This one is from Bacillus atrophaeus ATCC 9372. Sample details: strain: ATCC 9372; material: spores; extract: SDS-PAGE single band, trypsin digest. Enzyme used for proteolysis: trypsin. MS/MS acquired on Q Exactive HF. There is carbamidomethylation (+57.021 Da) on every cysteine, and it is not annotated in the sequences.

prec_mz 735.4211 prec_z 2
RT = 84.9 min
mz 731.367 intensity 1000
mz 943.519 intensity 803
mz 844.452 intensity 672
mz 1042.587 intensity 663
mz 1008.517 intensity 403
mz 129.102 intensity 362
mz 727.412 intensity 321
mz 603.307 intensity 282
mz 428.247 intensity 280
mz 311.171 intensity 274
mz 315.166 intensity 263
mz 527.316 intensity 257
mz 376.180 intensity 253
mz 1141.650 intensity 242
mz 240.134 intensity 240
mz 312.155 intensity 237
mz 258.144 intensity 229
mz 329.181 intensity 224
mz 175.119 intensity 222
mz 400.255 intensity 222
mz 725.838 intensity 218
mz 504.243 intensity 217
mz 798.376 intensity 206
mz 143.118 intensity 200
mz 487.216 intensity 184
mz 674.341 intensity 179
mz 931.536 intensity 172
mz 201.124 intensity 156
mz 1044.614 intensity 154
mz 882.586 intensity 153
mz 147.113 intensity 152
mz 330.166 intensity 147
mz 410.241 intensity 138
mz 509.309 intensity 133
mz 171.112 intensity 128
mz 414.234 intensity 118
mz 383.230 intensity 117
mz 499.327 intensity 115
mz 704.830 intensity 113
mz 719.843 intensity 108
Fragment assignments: 147.113: y1 +K; 376.180: y3 +ND; 504.243: y4 +Q; 603.307: y5 +V; 674.341: y6 +A; 731.367: y7 +G; 844.452: y8 +L; 943.519: y9 +V; 1042.587: y10 +V; 1141.650: y11 +V; 171.112: b2 +LG; 258.144: b3 +S; 329.181: b4 +A; 428.247: b5 +V; 527.316: b6 +V; 129.102: y1-H2O; 487.216: y4-NH3; 240.134: b3-H2O; 311.171: b4-H2O; 410.241: b5-H2O; 509.309: b6-H2O; 143.118: a2; 400.255: a5; 315.166: int GSAV
First choice: LGSAVVVLGAVQNDK [near certain, 99%]
Formula: C64H112N18O21 | Precursor mass error: +1.8 ppm | Cleavages seen: 12 of 14 | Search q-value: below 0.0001 | Measured neutral mass: 1468.828 Da